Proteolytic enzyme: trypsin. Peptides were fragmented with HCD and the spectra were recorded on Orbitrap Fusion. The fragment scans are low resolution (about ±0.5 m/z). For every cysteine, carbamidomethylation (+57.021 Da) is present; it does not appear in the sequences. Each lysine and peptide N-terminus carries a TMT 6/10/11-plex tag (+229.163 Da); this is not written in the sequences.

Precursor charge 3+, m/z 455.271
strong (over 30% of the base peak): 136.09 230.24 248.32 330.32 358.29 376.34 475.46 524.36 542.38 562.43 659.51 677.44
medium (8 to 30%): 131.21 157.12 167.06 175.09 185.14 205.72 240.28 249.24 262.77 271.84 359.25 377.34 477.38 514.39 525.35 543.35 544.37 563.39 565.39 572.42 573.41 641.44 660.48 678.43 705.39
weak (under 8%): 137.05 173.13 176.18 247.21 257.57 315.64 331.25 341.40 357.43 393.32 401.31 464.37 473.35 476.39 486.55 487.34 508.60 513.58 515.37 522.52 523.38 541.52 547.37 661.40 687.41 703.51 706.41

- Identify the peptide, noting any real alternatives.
  - QPSYPSVK, confident, 99%

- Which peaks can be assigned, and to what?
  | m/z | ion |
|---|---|
| 136.09 | imm Y |
| 330.32 | a1 or y4++ |
| 358.29 | b1 |
| 376.34 | y1 |
| 377.34 | y1 iso1 |
| 475.46 | y2 |
| 476.39 | y2 iso1 |
| 514.39 | a3 |
| 524.36 | b3-H2O |
| 542.38 | b3 |
| 543.35 | b3 iso1 |
| 562.43 | y3 |
| 563.39 | y3 iso1 |
| 641.44 | y4-H2O |
| 659.51 | y4 |
| 660.48 | y4 iso1 |
| 687.41 | b4-H2O |
| 705.39 | b4 |
| 706.41 | b4 iso1 |

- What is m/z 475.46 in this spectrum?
  The ion y2 gives the peak at m/z 475.46; it corresponds to the last 2 residues (VK), charge 1+.